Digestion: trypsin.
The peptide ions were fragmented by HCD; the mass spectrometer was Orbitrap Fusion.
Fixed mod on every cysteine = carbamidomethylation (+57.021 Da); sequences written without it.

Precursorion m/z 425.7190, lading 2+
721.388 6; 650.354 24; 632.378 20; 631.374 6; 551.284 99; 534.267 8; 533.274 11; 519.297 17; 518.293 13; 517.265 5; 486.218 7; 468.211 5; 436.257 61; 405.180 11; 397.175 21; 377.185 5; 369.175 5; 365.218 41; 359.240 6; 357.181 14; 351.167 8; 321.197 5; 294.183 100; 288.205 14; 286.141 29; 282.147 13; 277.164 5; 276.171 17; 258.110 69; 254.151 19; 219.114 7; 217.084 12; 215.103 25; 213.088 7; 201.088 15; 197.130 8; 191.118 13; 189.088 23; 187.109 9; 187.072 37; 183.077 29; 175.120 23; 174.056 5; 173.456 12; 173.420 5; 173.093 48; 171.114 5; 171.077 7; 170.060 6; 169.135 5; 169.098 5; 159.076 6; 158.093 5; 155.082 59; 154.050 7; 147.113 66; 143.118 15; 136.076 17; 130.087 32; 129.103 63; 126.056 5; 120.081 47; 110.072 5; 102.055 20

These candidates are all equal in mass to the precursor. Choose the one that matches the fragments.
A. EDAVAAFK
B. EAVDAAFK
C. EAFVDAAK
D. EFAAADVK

B, namely EAVDAAFK. Match counts for b and y ions: 6 for A, 9 for B, 4 for C and 2 for D.

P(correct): 0.99
Ion assignments:
- a1, 102.055
- imm F, 120.081
- y1-18, 129.103
- y1-17, 130.087
- internal-AV-28, 143.118
- y1, 147.113
- internal-DA-28, 159.076
- internal-AV, 171.114
- a2, 173.093
- b2-18, 183.077
- internal-DA, 187.072
- internal-VD-28, 187.109
- internal-AF-28, 191.118
- b2, 201.088
- internal-VD, 215.103
- internal-AF, 219.114
- internal-DAA, 258.110
- y2-18, 276.171
- b3-18, 282.147
- internal-AVD, 286.141
- y2, 294.183
- y3, 365.218
- b4-18, 397.175
- internal-DAAF, 405.180
- y4, 436.257
- b5-18, 468.211
- b5, 486.218
- y5-18, 533.274
- y5, 551.284
- y6, 650.354
- y7, 721.388